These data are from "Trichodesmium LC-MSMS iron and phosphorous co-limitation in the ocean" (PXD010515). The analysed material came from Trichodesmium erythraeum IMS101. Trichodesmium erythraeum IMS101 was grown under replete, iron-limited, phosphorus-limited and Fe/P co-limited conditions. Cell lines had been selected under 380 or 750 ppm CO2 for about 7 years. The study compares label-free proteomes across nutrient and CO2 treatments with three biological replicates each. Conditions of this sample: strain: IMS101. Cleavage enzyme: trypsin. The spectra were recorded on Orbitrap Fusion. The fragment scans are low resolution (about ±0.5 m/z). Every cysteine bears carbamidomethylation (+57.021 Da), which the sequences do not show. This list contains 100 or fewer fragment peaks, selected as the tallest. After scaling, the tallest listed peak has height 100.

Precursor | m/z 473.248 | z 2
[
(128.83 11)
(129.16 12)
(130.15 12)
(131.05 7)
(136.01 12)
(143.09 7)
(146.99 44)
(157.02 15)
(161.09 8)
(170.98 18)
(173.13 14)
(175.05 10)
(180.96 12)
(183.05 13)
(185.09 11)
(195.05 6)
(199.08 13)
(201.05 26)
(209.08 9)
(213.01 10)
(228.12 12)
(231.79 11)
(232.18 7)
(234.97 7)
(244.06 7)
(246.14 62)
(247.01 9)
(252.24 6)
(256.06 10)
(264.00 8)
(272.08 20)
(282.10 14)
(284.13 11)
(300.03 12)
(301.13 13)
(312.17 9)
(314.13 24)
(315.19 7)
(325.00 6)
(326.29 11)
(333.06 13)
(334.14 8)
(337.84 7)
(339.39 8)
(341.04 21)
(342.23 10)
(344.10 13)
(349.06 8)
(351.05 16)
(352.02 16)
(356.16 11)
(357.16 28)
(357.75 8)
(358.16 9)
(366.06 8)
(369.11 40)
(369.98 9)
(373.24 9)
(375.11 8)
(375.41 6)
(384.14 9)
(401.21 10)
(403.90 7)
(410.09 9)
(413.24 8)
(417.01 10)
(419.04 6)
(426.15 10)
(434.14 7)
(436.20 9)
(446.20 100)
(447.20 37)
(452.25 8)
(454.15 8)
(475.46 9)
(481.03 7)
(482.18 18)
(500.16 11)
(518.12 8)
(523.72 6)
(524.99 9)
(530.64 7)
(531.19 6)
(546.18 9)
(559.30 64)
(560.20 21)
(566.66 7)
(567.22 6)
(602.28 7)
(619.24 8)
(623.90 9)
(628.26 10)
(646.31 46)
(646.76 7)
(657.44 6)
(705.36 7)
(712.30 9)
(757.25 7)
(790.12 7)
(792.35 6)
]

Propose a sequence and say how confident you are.
(pyro)-QSTSLAEVK
Confidence: 99%

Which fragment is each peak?
y4 446.20; y5 559.30; y2 246.14; y6 646.31; y1 146.99; b4-H2O 369.11; y4 isotope 447.20; y3-H2O 357.16; y5 isotope 560.20; a3 272.08; b5-H2O 482.18; a2 170.98; b3-H2O 282.10; b2 199.08; y2-H2O 228.12; b3 300.03; b2-H2O 180.96; b5 500.16; b4-H2O isotope 369.98; y3 375.11